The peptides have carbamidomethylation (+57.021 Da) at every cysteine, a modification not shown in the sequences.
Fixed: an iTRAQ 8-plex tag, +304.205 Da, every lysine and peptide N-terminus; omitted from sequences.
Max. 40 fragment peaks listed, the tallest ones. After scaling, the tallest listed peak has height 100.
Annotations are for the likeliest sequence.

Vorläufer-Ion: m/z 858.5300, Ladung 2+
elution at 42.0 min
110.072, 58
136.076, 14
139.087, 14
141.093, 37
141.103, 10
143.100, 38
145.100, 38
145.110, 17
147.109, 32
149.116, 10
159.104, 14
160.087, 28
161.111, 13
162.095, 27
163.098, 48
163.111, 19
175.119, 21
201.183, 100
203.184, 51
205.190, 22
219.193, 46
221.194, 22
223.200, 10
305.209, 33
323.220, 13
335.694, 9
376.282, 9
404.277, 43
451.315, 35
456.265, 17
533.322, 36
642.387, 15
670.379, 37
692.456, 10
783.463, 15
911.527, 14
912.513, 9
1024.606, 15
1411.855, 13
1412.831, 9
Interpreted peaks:
| m/z | ion |
|---|---|
| 451.315 | y1 +K |
| 692.456 | y3 +LQ |
| 404.277 | b1 +V |
| 533.322 | b2 +Q(deam) |
| 670.379 | b3 +H |
| 783.463 | b4 +I |
| 911.527 | b5 +Q |
| 456.265 | b5++ |
| 1024.606 | b6 +L |
| 376.282 | a1 |
| 642.387 | a3 |
| 110.072 | immonium H |
| 305.209 | cleaved tag |
Assignment: VQ(deam)HIQLLQK
P(correct): 99%
Modifications: deamidation on Q2; Precursor mass error: -5.9 ppm; Explained intensity: 33%; Bond coverage: 7 of 8; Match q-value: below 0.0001; Protein: Fibrinogen alpha chain (FGA, P02671); Observed mass: 1715.045 Da; Residues whose order the peaks leave open: L7-Q8

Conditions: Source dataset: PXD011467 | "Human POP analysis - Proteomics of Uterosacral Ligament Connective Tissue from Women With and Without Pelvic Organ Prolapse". The sample under study is from Homo sapiens. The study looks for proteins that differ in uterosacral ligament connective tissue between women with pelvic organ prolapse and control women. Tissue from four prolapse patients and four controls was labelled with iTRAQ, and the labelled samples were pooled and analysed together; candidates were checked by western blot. Recorded for this sample: material: uterosacral ligament connective tissue. Peptides were generated by digestion with trypsin. Analysis was carried out on Q Exactive.